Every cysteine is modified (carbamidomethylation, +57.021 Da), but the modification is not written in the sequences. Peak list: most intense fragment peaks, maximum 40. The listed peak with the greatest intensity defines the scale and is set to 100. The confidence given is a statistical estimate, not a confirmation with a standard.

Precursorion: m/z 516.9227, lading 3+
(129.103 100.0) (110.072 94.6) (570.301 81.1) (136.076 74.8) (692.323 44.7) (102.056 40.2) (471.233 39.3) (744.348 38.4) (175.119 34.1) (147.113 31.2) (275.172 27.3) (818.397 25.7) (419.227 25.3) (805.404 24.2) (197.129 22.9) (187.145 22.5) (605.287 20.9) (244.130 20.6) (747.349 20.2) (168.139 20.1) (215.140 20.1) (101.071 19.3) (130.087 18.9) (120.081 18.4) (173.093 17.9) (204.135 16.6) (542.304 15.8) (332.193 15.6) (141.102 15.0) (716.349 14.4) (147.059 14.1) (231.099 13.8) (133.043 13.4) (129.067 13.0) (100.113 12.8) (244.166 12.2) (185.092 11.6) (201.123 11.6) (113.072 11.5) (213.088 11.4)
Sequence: ENQCVIISGESGAGK - 0.90
Theoretical neutral mass: 1547.7250 Da
Error: +13.7 ppm
Bonds covered: 8 of 14
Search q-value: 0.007
Neutral mass: 1547.746 Da
Ions assigned: imm Q = 101.071, a1 = 102.056, y1-18 = 129.103, y1-17 = 130.087, imm C(cam) = 133.043, y1 = 147.113, y2 = 204.135, y3 = 275.172, y4 = 332.193, y5 = 419.227, y7 = 605.287, y8 = 692.323, y9 = 805.404

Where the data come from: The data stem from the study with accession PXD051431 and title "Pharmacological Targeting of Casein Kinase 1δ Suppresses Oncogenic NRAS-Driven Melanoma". The sample under study is from Homo sapiens. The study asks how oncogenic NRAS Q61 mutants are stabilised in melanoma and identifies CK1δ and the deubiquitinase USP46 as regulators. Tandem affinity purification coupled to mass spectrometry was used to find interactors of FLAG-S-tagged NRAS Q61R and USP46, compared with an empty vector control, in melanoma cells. Conditions of this sample: strain: SK-MEL-103; material: cells; treatment: bait: FLAG-S-NRAS Q61R; extract: tandem affinity purification (anti-FLAG then S-protein). The digesting enzyme was trypsin. The mass spectrometer used was Q Exactive, with HCD as the fragmentation method.